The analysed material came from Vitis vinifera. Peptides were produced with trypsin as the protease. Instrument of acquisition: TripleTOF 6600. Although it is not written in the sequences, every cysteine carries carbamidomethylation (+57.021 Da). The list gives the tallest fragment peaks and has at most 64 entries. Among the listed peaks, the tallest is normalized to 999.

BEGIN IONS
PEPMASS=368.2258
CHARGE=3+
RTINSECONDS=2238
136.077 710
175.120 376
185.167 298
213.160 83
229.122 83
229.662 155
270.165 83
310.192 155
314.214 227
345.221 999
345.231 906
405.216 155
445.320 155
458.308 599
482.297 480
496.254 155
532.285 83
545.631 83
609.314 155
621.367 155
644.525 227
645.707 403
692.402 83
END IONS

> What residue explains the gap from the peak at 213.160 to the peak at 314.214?
The observed gap, 101.054, agrees with the residue mass of threonine (T), 101.048.

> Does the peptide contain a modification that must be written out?
No, nothing to report.

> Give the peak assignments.
ion	m/z
Y immonium	136.08
y(1)	175.12
a(2)	185.17
b(2)	213.16
y(4)^2	229.66
b(3)	314.21
y(3)	345.22
y(4)	458.31
b(5)	482.30
y(5)	621.37
y(6)	692.40

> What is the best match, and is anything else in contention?
LVTPAYIAVR (very strong)